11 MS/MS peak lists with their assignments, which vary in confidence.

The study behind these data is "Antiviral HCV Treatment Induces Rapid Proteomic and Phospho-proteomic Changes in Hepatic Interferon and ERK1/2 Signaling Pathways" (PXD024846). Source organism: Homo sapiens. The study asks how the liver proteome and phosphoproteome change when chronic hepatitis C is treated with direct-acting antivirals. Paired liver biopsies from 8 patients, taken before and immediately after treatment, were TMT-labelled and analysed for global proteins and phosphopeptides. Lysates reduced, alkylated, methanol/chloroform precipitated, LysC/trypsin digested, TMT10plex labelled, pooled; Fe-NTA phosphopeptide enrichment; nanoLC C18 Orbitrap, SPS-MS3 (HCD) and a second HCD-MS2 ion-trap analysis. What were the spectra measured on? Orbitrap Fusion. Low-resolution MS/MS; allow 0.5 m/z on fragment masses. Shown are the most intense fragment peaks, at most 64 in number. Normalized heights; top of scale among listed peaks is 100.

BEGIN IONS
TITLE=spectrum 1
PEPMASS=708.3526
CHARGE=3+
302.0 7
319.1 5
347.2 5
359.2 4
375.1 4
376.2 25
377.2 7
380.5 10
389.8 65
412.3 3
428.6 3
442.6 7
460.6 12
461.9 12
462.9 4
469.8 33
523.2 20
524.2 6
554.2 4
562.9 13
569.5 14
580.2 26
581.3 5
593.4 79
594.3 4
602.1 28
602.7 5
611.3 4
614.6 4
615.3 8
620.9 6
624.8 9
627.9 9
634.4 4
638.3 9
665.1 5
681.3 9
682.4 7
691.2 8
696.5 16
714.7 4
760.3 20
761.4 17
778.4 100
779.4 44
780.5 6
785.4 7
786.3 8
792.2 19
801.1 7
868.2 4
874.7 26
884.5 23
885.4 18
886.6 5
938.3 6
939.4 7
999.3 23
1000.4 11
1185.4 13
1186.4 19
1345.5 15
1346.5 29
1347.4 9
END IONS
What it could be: {"(+229.16)-S(+79.97)IQFVDWC(+57.02)PTGFK(+229.16)": "secure, 99%"}
Explained peaks:
376.2 → y1
523.2 → y2
580.2 → y3
681.3 → y4
778.4 → y5
389.8 → y5(2+)
938.3 → y6
469.8 → y6(2+)
562.9 → y7(2+)
638.3 → b3
785.4 → b4
999.3 → b6
1185.4 → b7
593.4 → b7(2+)
1345.5 → b8
874.7 → b12(2+)
359.2 → y1-NH3
760.3 → y5-H2O
611.3 → y8-H2O(2+)
412.3 → b2-H3PO4
786.3 → b5-H3PO4
792.2 → b11-H2O(2+) or b11-NH3(2+)
377.2 → y1 isotope
524.2 → y2 isotope
581.3 → y3 isotope
779.4 → y5 isotope
1000.4 → b6 isotope

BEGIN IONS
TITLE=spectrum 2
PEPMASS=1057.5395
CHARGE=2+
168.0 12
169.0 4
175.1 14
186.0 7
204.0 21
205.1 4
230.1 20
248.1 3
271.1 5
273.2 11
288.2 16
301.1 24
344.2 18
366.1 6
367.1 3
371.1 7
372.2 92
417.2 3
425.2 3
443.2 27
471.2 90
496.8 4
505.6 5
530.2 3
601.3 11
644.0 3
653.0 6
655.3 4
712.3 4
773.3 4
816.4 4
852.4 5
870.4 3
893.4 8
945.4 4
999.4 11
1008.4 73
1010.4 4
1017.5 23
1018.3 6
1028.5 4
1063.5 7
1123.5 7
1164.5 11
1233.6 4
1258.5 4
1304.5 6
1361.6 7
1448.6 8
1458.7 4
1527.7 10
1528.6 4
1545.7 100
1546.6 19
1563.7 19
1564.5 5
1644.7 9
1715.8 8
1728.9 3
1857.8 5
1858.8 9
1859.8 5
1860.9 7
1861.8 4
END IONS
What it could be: {"(+229.16)-AAVPSGAS(+79.97)TGIYEALELR": "probable, 85%", "(+229.16)-AAVPSGAST(+79.97)GIYEALELR": "outside chance, 15%"}
Localization is not certain.
Explained peaks (first sequence):
175.1 → y1
288.2 → y2
417.2 → y3
530.2 → y4
601.3 → y5
893.4 → y7
1063.5 → y9
1164.5 → y10
1546.6 → y14
301.1 → b1
372.2 → b2
471.2 → b3
655.3 → b5
271.1 → y2-NH3
1233.6 → y11-H3PO4
1304.5 → y12-H3PO4
653.0 → y12-H3PO4(2+)
1361.6 → y13-H3PO4
1448.6 → y14-H3PO4
1545.7 → y15-H3PO4
1644.7 → y16-H3PO4
1715.8 → y17-H3PO4
852.4 → b8-H3PO4
1010.4 → b10-H3PO4
1123.5 → b11-H3PO4
1728.9 → b16-H3PO4
273.2 → a1
344.2 → a2
443.2 → a3
1008.4 → prec-H3PO4(2+)

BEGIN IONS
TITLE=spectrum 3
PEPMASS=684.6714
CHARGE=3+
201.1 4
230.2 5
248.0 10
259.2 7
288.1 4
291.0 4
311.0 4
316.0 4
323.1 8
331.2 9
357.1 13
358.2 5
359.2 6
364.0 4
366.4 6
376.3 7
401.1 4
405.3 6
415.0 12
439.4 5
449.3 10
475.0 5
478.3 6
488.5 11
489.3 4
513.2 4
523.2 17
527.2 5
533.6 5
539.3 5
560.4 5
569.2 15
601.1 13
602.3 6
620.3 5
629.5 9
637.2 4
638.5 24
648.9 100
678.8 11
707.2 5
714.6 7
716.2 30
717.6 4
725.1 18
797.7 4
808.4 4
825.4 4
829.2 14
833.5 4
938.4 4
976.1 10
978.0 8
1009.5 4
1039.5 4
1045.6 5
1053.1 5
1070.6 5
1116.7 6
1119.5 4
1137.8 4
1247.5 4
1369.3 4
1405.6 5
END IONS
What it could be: {"(+229.16)-ELDELM(+15.99)AS(+79.97)LSDFK(+229.16)": "favoured, 80%", "(+229.16)-ELDELM(+15.99)ASLS(+79.97)DFK(+229.16)": "outside chance, 20%"}
Localization is not certain.
Explained peaks (first sequence):
523.2 → y2
725.1 → y4
716.2 → b4
829.2 → b5
415.0 → b5(2+)
488.5 → b6(2+)
707.2 → y4-H2O
569.2 → b3-H2O
331.2 → a1
678.8 → prec-H2O(3+)

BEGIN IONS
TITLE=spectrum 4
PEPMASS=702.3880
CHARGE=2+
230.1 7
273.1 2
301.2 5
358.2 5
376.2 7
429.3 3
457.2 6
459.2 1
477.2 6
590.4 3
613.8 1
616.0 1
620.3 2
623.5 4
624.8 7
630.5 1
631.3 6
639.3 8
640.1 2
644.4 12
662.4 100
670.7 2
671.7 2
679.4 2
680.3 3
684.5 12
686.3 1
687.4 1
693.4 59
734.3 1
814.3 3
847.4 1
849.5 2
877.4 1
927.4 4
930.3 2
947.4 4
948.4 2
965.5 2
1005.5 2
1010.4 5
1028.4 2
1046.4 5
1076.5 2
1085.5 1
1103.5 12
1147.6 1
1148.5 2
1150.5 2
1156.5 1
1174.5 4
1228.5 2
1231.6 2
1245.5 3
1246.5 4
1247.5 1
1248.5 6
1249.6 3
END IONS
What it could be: {"(+229.16)-AGVYNLT(+79.97)K(+229.16)": "probable, 85%", "(+229.16)-AGVY(+79.97)NLTK(+229.16)": "outside chance, 15%"}
Localization is not certain.
Explained peaks (first sequence):
376.2 → y1
947.4 → y5
1046.4 → y6
1103.5 → y7
301.2 → b1
457.2 → b3
620.3 → b4
847.4 → b6
459.2 → y2-H3PO4
686.3 → y4-H3PO4
849.5 → y5-H3PO4
1005.5 → y7-H3PO4
1010.4 → b7-H2O
273.1 → a1
429.3 → a3
693.4 → prec-H2O(2+)

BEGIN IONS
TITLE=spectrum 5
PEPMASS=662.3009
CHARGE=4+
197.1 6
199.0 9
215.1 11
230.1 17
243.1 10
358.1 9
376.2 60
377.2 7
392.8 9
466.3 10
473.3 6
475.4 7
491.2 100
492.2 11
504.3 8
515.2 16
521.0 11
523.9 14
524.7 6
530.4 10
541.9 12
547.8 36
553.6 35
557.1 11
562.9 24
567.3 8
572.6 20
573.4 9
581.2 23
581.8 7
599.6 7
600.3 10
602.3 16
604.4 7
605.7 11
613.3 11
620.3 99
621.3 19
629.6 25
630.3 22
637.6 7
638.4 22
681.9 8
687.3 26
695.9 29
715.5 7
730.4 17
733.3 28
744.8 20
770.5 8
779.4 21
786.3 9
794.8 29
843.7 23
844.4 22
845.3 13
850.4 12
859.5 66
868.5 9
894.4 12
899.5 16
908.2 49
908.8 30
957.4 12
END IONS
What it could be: {"(+229.16)-K(+229.16)QS(+79.97)FDDNDS(+79.97)EELEDK(+229.16)": "secure, 99%"}
Explained peaks:
376.2 → y1
491.2 → y2
620.3 → y3
733.3 → y4
715.5 → b2
630.3 → b6(2+)
744.8 → b8(2+)
473.3 → y2-H2O
602.3 → y3-H2O
392.8 → b3-H3PO4(2+)
466.3 → b4-H3PO4(2+)
523.9 → b5-H3PO4(2+)
695.9 → b8-H3PO4(2+)
779.4 → b9-H3PO4(2+)
843.7 → b10-H3PO4(2+)
908.2 → b11-H3PO4(2+)
687.3 → b7(2+) or a2
957.4 → b11(2+) or y13-H2O(2+)
377.2 → y1 isotope
492.2 → y2 isotope
621.3 → y3 isotope

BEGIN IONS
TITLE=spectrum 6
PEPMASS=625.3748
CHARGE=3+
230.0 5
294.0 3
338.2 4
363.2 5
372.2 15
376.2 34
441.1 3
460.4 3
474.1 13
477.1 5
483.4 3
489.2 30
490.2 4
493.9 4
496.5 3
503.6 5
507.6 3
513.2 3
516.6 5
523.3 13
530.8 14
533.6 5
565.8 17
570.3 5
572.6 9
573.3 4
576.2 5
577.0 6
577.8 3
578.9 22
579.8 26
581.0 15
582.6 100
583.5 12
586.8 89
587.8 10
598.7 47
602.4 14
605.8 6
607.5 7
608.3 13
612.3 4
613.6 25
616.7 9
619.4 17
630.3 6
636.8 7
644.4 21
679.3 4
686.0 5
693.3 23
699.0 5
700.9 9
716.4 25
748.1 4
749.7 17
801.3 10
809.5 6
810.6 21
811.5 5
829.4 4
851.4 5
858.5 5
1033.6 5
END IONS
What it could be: {"(+229.16)-K(+229.16)SS(+79.97)GFLNLIK(+229.16)": "probable, 85%", "(+229.16)-K(+229.16)S(+79.97)SGFLNLIK(+229.16)": "outside chance, 15%"}
Localization is not certain.
Explained peaks (first sequence):
376.2 → y1
602.4 → y3
716.4 → y4
829.4 → y5
1033.6 → y7
523.3 → b5(2+)
579.8 → b6(2+)
636.8 → b7(2+)
693.3 → b8(2+)
749.7 → b9(2+)
372.2 → b3-H3PO4(2+)
474.1 → b5-H3PO4(2+)
530.8 → b6-H3PO4(2+)
700.9 → b9-H3PO4(2+)
489.2 → y2 or y6(2+)
644.4 → y9(2+) or b8-H3PO4(2+)
619.4 → prec-H2O(3+)

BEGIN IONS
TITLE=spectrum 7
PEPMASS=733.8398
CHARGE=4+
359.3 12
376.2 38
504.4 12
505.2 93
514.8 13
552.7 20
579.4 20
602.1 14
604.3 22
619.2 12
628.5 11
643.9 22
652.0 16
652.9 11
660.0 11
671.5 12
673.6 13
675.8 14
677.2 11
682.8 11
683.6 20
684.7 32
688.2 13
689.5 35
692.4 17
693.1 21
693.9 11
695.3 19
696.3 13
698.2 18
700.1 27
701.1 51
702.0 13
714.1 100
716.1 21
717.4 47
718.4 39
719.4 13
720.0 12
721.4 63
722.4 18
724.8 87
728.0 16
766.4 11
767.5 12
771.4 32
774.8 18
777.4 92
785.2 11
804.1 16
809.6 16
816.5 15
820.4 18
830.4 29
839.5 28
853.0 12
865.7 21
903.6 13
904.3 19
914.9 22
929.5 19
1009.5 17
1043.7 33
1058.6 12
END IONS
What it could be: {"(+229.16)-NPYLLS(+79.97)EEEDDDVDGDVNVEK(+229.16)": "secure, 99%"}
Explained peaks:
376.2 → y1
505.2 → y2
718.4 → y4
660.0 → y10(2+)
774.8 → y12(2+)
839.5 → y13(2+)
904.3 → y14(2+)
830.4 → b5
914.9 → b13(2+)
816.5 → b12-H3PO4(2+)
1009.5 → b16-H3PO4(2+)
604.3 → y3 or b3
717.4 → b4 or y11(2+)
719.4 → y4 isotope

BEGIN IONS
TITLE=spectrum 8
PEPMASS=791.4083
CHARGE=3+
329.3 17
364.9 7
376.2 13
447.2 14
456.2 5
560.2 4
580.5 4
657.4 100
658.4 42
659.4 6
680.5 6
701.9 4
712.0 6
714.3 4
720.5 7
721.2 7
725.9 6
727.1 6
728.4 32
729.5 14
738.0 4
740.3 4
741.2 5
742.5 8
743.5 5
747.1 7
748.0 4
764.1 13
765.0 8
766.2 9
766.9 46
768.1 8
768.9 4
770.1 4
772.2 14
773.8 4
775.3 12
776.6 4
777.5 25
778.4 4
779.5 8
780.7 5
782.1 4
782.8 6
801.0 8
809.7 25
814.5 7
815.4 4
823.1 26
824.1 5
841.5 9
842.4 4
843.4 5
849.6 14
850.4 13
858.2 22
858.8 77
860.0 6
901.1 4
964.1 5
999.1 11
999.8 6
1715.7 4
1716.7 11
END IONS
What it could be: {"(+229.16)-IIS(+79.97)NASC(+57.02)TTNC(+57.02)LAPLAK(+229.16)": "probable, 95%"}
Explained peaks:
376.2 → y1
447.2 → y2
560.2 → y3
657.4 → y4
329.3 → y4(2+)
728.4 → y5
364.9 → y5(2+)
841.5 → y6
782.8 → y12(2+)
456.2 → b2
766.2 → b11(2+)
823.1 → b12(2+)
1715.7 → b13
858.8 → b13(2+)
999.1 → b16(2+)
849.6 → b13-H2O(2+)
809.7 → b13-H3PO4(2+) or y13-H2O(2+)
658.4 → y4 isotope
729.5 → y5 isotope
842.4 → y6 isotope

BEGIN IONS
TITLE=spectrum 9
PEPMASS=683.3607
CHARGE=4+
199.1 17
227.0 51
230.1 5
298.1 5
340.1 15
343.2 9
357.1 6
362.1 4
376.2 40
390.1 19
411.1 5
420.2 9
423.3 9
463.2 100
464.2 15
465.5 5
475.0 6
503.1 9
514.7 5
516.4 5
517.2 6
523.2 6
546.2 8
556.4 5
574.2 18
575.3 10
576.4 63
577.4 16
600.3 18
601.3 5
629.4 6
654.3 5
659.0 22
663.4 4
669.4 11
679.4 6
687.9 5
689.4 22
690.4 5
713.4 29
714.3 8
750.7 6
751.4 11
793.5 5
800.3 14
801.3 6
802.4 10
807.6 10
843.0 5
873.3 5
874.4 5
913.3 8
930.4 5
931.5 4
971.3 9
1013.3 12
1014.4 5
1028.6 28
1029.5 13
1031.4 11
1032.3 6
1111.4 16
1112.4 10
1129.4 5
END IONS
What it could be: {"(+229.16)-TWT(+79.97)LC(+57.02)GTPEYLAPEIILSK(+229.16)": "uncertain, 55%", "(+229.16)-T(+79.97)WTLC(+57.02)GTPEYLAPEIILSK(+229.16)": "uncertain, 40%"}
Localization is not certain.
Explained peaks (first sequence):
376.2 → y1
463.2 → y2
576.4 → y3
689.4 → y4
802.4 → y5
1028.6 → y7
517.2 → b2
971.3 → b5
1129.4 → b7
600.3 → b3-H3PO4
713.4 → b4-H3PO4
873.3 → b5-H3PO4
930.4 → b6-H3PO4
1031.4 → b7-H3PO4
1111.4 → b7-H2O
629.4 → b9-H3PO4(2+)
669.4 → b9-H2O(2+)
659.0 → prec-H3PO4(4+)
464.2 → y2 isotope
577.4 → y3 isotope
601.3 → b3-H3PO4 isotope
690.4 → y4 isotope
714.3 → b4-H3PO4 isotope
1029.5 → y7 isotope
1032.3 → b7-H3PO4 isotope
1112.4 → b7-H2O isotope

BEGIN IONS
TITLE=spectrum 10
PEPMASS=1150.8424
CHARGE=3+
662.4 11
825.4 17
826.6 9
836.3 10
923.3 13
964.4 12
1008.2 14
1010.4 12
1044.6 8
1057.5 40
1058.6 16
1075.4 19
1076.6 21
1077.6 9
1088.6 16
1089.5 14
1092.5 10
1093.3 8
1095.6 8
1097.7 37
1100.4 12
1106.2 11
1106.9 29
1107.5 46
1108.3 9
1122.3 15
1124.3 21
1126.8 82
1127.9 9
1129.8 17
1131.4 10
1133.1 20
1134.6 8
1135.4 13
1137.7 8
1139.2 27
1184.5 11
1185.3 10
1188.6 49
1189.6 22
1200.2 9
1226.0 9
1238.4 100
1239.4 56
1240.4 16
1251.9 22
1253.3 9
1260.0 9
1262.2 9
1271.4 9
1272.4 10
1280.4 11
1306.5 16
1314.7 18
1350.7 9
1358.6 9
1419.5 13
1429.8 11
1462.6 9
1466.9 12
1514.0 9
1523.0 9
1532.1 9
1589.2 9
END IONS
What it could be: {"(+229.16)-SS(+79.97)LDLSYYPTSSSTSFM(+15.99)SSSSSSSSWLTR": "uncertain, 60%", "(+229.16)-S(+79.97)SLDLSYYPTSSSTSFM(+15.99)SSSSSSSSWLTR": "outside chance, 30%", "(+229.16)-SSLDLS(+79.97)YYPTSSSTSFM(+15.99)SSSSSSSSWLTR": "outside chance, 5%"}
Localization is not certain.
Explained peaks (first sequence):
662.4 → y5
836.3 → y7
923.3 → y8
1010.4 → y9
1097.7 → y10
1184.5 → y11
1271.4 → y12
964.4 → y18(2+)
1107.5 → y21(2+)
1188.6 → y22(2+)
825.4 → b5
1075.4 → b7
1238.4 → b8
1057.5 → b7-H2O
1185.3 → y11 isotope
1239.4 → b8 isotope

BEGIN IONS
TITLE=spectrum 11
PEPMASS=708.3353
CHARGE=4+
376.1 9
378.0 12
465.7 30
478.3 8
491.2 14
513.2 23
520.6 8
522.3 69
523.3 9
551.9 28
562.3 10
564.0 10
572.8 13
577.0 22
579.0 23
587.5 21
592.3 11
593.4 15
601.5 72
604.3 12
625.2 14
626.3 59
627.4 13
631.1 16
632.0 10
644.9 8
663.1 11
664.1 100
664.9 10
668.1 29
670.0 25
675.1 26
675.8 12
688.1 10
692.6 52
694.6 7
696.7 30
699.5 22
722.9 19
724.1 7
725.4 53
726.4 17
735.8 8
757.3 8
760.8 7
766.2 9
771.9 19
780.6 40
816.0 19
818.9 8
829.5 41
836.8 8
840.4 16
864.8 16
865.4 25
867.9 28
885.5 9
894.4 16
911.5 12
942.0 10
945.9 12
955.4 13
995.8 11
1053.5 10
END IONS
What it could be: {"(+229.16)-VAILVDDM(+15.99)ADT(+79.97)C(+57.02)GTIC(+57.02)HAADK(+229.16)": "probable, 85%", "(+229.16)-VAILVDDM(+15.99)ADTC(+57.02)GT(+79.97)IC(+57.02)HAADK(+229.16)": "outside chance, 10%"}
Localization is not certain.
Explained peaks (first sequence):
376.1 → y1
491.2 → y2
562.3 → y3
465.7 → y6(2+)
522.3 → y7(2+)
601.5 → y9(2+)
771.9 → y11(2+)
829.5 → y12(2+)
864.8 → y13(2+)
995.8 → y15(2+)
1053.5 → y16(2+)
513.2 → b3
626.3 → b4
725.4 → b5
840.4 → b6
955.4 → b7
478.3 → b7(2+)
644.9 → b10(2+)
894.4 → b14(2+)
722.9 → y11-H3PO4(2+)
627.4 → b4 isotope
726.4 → b5 isotope